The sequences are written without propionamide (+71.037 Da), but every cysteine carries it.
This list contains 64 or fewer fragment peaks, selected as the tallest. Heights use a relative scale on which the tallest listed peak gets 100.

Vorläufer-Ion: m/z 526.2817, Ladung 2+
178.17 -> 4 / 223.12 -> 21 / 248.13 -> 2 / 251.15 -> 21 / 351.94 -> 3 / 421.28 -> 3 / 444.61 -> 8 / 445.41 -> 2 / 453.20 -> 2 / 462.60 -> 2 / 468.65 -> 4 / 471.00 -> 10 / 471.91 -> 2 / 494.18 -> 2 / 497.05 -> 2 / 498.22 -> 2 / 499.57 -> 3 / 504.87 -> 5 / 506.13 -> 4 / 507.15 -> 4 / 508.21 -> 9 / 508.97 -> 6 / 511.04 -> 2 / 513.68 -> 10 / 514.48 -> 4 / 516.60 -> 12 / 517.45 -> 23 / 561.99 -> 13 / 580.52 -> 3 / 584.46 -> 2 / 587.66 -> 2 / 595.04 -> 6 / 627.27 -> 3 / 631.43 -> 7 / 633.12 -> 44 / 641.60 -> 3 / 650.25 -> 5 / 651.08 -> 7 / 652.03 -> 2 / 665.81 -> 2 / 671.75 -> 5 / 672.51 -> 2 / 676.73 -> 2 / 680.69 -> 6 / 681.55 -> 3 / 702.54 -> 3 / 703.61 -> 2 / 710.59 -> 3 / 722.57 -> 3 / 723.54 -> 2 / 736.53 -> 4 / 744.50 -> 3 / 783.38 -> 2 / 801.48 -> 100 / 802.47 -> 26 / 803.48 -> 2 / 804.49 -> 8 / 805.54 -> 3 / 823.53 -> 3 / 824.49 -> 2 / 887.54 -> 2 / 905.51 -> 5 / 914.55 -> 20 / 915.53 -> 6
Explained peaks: y2 +TK (248.13), y5 +YGY (631.43), y6 +I (744.50), y7 +G (801.48), y8 +I (914.55), b2 +HI (251.15), b4 +GI (421.28), b5 +Y (584.46), b7 +GY (804.49), b8 +T (905.51), b8-H2O (887.54), a2 (223.12), precursor-H2O(2+) (517.45), y7 13C (802.47), b7 13C (805.54), y8 13C (915.53)
Interpretation: HIGIYGYTK (0.99)
Monoisotopic mass: 1050.5498 Da
Backbone bonds with an ion: 7 of 8
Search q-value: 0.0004
Precursor neutral mass: 1050.549 Da

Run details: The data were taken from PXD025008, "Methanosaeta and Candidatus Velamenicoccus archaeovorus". The proteins were cleaved with trypsin. Note that the data were acquired on LTQ Orbitrap Velos with CID fragmentation. MS2 resolution: low (0.5 m/z tolerance).